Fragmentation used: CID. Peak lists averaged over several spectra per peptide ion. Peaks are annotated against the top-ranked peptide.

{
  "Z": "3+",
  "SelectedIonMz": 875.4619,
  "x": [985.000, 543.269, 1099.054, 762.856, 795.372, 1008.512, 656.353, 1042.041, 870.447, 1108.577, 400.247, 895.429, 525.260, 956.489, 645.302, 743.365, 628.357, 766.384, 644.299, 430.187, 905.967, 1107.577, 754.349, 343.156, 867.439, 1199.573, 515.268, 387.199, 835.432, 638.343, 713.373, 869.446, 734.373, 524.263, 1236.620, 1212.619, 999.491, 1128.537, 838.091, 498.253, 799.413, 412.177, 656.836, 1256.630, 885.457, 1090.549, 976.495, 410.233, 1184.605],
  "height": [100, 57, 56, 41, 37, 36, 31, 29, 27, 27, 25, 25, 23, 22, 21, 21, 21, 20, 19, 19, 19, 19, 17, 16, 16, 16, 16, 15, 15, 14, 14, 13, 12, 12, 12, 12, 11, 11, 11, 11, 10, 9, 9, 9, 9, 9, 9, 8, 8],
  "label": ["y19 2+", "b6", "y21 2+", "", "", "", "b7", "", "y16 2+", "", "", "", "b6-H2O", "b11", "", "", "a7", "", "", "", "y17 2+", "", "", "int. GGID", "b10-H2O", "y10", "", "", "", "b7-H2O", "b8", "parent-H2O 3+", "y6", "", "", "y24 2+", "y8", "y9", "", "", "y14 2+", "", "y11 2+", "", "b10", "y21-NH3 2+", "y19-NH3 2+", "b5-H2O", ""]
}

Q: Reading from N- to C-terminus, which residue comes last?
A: Lysine (K).

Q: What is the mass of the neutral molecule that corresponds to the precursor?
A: It comes to 2623.364 Da, via (m/z − 1.00728) × 3.

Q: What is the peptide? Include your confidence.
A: LSGGIDIGTAAATLALAEQHNC(+57.02)SLLK
Estimated probability: 99%

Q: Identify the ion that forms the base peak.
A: The peak at m/z 985.000 is assigned to y19 2+, which represents the last 19 residues (GTAAATLALAEQHNCSLLK), charge 2+.

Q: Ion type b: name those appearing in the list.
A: b6, b7, b8, b10 and b11.

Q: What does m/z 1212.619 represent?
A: Identity of m/z 1212.619: y24 2+ - the last 24 residues (GGIDIGTAAATLALAEQHNCSLLK), charge 2+.

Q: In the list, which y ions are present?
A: y6, y8, y9, y10, y11, y14, y16, y17, y19, y21 and y24.